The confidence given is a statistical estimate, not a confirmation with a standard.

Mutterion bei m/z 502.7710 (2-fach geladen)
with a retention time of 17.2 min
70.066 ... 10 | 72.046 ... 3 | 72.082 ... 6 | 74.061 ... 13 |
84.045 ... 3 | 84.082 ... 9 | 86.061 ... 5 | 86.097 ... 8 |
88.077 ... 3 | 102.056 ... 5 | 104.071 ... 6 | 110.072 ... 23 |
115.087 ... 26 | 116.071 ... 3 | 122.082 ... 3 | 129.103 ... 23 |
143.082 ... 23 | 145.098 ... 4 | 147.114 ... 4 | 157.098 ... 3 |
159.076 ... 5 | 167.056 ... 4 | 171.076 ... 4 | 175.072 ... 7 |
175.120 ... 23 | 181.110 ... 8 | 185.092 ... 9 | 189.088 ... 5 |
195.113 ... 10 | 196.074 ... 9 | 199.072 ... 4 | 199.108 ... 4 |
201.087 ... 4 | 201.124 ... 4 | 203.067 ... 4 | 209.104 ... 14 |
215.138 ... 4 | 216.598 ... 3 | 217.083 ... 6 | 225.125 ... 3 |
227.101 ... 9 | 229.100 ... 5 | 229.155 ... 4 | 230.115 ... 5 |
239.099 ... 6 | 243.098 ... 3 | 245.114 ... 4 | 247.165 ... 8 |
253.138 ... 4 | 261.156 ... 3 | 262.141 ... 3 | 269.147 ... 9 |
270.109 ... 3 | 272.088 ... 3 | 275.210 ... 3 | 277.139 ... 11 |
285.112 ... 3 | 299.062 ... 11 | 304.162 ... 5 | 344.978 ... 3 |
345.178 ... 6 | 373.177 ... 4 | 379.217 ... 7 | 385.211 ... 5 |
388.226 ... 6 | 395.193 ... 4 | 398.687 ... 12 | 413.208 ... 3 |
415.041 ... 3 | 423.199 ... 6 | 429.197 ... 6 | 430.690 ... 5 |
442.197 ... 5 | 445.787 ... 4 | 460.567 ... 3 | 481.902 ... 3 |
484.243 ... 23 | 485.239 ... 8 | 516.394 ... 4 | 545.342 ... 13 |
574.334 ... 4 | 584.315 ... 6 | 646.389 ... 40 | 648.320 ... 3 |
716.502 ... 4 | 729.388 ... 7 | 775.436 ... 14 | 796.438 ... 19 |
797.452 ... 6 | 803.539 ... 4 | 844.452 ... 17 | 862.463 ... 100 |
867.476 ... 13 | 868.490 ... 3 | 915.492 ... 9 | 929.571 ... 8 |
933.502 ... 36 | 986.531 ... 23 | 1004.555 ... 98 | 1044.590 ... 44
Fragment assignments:
- y7, 862.463
- y5, 646.389
- y8, 933.502
- a2, 115.087
- b2, 143.082
- y1, 175.120
- y7-H2O, 844.452
- y6, 775.436
- y4, 545.342
- imm(T), 74.061
- y8-H2O, 915.492
- imm(K-NH3), 84.082
- imm(L/I), 86.097
- y6-H2O++, 379.217
- y6++, 388.226
- b3, 230.115
- b5-H2O, 442.197
- y2, 304.162
- imm(E), 102.056
- imm(E-H2O), 84.045
Likeliest peptide: AASETLKER
Certainty: 0.99
Molecular formula: C41H73N13O16
Theoretical neutral mass: 1003.5298 Da
Precursor error: -2.4 ppm
Explained intensity: 36%
Bonds covered: 7 of 8
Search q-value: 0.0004
Taxon: Homo sapiens
Neutral mass: 1003.527 Da
Order taken from the database: L6-K7

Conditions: The sample was sourced from Homo sapiens. Recorded for this sample: extract: MHC class I immunoprecipitated peptides. Proteolytic digestion was not part of the sample preparation. Data acquired on orbitrap.